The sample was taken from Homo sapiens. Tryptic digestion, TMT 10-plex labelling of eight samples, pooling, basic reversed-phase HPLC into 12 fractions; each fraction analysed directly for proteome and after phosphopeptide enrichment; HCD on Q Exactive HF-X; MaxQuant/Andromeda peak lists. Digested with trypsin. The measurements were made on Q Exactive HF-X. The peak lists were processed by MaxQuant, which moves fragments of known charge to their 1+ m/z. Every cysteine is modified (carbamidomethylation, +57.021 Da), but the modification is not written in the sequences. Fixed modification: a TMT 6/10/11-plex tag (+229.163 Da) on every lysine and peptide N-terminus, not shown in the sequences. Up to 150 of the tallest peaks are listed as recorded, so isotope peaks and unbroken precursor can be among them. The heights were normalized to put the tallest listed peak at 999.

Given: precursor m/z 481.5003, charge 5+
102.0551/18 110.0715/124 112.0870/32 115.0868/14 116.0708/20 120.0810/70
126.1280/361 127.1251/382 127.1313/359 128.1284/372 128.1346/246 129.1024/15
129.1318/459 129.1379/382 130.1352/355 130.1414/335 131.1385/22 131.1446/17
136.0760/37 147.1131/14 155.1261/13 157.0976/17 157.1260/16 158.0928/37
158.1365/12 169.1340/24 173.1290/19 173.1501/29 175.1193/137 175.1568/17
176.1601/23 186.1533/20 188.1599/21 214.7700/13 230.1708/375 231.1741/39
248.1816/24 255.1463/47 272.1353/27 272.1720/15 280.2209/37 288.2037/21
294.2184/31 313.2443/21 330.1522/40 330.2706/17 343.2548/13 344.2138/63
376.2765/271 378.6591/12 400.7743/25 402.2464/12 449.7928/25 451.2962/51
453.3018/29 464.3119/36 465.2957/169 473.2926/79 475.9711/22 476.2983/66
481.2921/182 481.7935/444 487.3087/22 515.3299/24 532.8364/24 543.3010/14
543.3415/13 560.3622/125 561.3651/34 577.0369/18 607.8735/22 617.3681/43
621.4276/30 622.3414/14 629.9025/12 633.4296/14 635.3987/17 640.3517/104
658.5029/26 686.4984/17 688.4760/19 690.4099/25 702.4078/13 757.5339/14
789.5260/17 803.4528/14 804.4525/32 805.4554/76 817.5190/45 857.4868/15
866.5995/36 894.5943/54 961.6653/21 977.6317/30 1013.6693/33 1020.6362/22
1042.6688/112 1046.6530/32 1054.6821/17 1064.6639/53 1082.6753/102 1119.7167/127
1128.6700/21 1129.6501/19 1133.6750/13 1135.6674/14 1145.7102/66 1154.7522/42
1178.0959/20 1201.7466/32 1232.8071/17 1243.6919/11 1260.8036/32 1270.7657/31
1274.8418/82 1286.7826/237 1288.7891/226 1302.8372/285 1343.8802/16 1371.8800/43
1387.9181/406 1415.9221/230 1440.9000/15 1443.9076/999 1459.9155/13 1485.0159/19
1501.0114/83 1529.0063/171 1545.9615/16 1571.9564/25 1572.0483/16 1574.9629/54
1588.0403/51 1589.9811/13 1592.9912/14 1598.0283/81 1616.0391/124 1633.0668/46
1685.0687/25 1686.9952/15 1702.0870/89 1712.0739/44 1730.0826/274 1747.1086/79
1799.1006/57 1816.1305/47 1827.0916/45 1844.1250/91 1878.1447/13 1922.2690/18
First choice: TKEAGKILSNNPSK [confident]
Modifications: only the fixed ones
Chemical formula: C95[13C]16H191N23[15N]4O30
Precursor error: -0.7 ppm
Intensity explained: 53%
Bond coverage: 10 of 13
From protein: Glutathione synthetase (GSS, P48637)
Position in protein: 173-186
Measured neutral mass: 2402.465 Da
Annotated peaks:
  102.06 E immonium
  126.13 reporter ion
  127.13 reporter ion
  127.13 reporter ion
  128.13 reporter ion
  128.13 reporter ion
  129.13 reporter ion
  129.14 reporter ion
  130.14 reporter ion
  130.14 reporter ion
  131.14 reporter ion
  131.14 reporter ion
  230.17 tag ion
  231.17 tag ion iso1
  272.17 y3-17(2+)
  376.28 y1
  473.29 b5(2+)
  560.36 y3
  561.37 y3 iso1
  688.48 b2
  789.53 a3
  817.52 b3
  1274.84 a6
  1302.84 b6
  1387.92 a7
  1415.92 b7
  1440.90 y9-18
  1501.01 a8
  1529.01 b8
  1588.04 a9
  1598.03 b9-18
  1616.04 b9
  1702.09 a10
  1712.07 b10-18
  1730.08 b10
  1816.13 a11
  1827.09 b11-17
  1844.13 b11